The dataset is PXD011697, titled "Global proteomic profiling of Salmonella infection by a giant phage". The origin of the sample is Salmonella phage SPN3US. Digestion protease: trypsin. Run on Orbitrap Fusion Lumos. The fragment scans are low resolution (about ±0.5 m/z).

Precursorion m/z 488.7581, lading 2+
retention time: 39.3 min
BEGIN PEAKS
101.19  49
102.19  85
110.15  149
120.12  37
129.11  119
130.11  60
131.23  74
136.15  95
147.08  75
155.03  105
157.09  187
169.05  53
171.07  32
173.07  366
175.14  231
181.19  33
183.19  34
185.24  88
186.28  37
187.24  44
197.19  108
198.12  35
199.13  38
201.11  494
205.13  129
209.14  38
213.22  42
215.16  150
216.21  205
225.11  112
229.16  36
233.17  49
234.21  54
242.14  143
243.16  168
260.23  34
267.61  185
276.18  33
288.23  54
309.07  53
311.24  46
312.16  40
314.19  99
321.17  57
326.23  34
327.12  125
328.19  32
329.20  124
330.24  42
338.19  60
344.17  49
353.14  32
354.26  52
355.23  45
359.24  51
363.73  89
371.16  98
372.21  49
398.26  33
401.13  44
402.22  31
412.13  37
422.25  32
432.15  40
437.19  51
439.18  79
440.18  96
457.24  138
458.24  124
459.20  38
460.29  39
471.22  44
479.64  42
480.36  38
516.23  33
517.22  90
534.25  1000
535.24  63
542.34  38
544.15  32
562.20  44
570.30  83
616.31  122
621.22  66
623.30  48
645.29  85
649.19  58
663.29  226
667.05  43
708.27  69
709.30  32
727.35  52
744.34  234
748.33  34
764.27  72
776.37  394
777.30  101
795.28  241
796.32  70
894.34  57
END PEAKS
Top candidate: AELEPVYR
Conf.: 99%
PTMs: none | Chemical formula: C44H69N11O14 | Share of listed intensity explained: 40% | Cleavages seen: 6 of 7 | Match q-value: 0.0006 | Precursor neutral mass: 975.502 Da | Stretches of unproven order: A1-E2
Identified fragments:
* 534.25 = y4+
* 201.11 = b2+
* 776.37 = y6+
* 173.07 = a2+
* 175.14 = y1+
* 663.29 = y5+
* 157.09 = y1-H2O+
* 267.61 = y4++
* 777.30 = y6+ M+1
* 314.19 = b3+
* 136.15 = immonium Y
* 517.22 = y4-NH3+
* 645.29 = y5-H2O+
* 621.22 = b6-H2O+
* 535.24 = y4+ M+1
* 338.19 = y2+
* 437.19 = y3+